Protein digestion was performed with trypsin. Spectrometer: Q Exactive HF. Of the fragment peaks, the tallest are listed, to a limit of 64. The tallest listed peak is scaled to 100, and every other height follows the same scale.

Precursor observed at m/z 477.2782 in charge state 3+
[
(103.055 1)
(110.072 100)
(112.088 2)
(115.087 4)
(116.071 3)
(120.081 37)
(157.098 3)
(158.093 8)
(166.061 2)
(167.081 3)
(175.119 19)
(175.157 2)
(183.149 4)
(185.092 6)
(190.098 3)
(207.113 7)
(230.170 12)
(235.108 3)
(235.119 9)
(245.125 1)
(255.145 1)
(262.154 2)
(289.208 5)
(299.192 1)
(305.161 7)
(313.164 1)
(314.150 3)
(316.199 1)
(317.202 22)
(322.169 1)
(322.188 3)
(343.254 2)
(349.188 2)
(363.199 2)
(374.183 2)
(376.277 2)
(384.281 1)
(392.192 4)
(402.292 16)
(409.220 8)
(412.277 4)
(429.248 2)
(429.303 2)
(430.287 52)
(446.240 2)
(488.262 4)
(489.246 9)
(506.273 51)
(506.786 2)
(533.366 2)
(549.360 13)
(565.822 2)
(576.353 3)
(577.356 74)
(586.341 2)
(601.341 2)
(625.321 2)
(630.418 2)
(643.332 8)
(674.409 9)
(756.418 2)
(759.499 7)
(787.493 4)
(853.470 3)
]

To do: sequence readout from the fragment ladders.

The precursor, m/z 477.2782 with charge state 3+, has neutral mass 1428.813 Da.

y ladder, read from the C-terminal end, beginning with water plus a proton (19.018):
y1 175.119: +156.101 = R
y2 322.188: +147.069 = F
y3 409.220: +87.032 = S
y4 506.273: +97.053 = P
y5 643.332: +137.059 = H
y6 756.418: +113.086 = L/I
y7 853.470: +97.052 = P
The whole peptide (MH+) lies 576.35 above the last y ion, matching a gap, left open

b ladder (N-terminus first), start = proton (1.007):
b1 317.202: +316.195 = S with the terminal +229.16
b2 430.287: +113.085 = L/I
b3 577.356: +147.069 = F
b4 674.409: +97.053 = P
b5 787.493: +113.084 = L/I

The peptide (tmt)-SIFPIHPSFR is the match, with a theoretical mass of 1428.808 Da. Note that the steps do not separate L from I.

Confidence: 99%
Annotation: 110.072 [H immonium], 112.088 [R-NH3 immonium], 120.081 [F immonium], 157.098 [int(PS-CO)], 158.093 [y1-NH3], 167.081 [int(PS-H2O)], 175.119 [y1], 185.092 [int(PS)], 207.113 [int(SF-CO)], 230.170 [whole tag], 235.108 [int(SF)], 235.119 [int(HP)], 245.125 [y4-NH3++], 289.208 [a1], 305.161 [y2-NH3], 313.164 [y5-H2O++], 317.202 [b1], 322.169 [y5++], 322.188 [y2], 392.192 [y3-NH3], 402.292 [a2], 409.220 [y3], 412.277 [b2-H2O], 430.287 [b2], 488.262 [y4-H2O], 489.246 [y4-NH3], 506.273 [y4], 549.360 [a3], 577.356 [b3], 625.321 [y5-H2O], 643.332 [y5], 674.409 [b4], 756.418 [y6], 759.499 [a5], 787.493 [b5], 853.470 [y7]